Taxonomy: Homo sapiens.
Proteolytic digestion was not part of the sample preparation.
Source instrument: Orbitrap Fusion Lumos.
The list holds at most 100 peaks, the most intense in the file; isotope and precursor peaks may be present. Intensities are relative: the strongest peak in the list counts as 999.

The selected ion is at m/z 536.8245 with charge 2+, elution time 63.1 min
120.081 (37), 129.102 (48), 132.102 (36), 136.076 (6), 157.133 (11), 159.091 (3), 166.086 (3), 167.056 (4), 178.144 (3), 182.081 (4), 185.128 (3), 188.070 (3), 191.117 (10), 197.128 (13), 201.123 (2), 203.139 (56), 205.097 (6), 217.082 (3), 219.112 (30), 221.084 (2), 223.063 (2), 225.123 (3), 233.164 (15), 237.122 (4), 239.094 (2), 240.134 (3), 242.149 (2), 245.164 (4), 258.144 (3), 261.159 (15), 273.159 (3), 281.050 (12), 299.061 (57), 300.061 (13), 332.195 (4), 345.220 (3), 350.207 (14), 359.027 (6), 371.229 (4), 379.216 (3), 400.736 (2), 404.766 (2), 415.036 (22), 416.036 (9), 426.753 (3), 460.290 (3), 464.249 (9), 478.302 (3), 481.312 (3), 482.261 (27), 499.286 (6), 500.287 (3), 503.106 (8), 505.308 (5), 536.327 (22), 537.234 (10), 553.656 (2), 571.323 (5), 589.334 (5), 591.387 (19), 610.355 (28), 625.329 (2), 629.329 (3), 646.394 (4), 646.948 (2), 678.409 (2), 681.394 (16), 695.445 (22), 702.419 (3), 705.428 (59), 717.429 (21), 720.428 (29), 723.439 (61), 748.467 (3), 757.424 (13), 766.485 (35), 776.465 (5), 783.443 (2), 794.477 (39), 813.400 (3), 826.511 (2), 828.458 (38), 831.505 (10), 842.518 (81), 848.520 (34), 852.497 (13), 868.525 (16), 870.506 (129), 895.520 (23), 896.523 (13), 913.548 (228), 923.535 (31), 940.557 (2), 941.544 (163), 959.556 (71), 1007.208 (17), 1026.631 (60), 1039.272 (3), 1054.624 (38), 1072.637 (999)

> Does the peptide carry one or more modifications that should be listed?
Yes. What should be reported: cyclisation to pyroglutamate on the N-terminus.

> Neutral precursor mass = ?
It is 1071.634 Da, since (m/z − 1.00728) × 2 gives that value.

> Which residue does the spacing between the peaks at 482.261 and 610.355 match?
The match is lysine (K): gap 128.094, residue mass 128.095.

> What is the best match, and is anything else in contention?
[-17.0265]-QLKEKIFAI (0.99)

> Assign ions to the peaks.
120.081 -> imm(F), 132.102 -> y1, 185.128 -> y2-H2O, 197.128 -> a2, 203.139 -> y2, 225.123 -> b2, 332.195 -> y3-H2O, 350.207 -> y3, 371.229 -> int(LKE), 426.753 -> b7-H2O²⁺, 460.290 -> int(KIFA), 464.249 -> b4-H2O, 481.312 -> y8²⁺, 482.261 -> b4, 591.387 -> y5, 610.355 -> b5, 695.445 -> a6, 702.419 -> y6-H2O, 705.428 -> b6-H2O, 720.428 -> y6, 723.439 -> b6, 842.518 -> a7, 848.520 -> y7, 852.497 -> b7-H2O, 870.506 -> b7, 913.548 -> a8, 923.535 -> b8-H2O, 941.544 -> b8, 1072.637 -> precursor

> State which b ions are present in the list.
b2, b4, b5, b6, b7 and b8.

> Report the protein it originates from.
Integrin alpha-X (ITGAX, P20702), residues 328 to 336.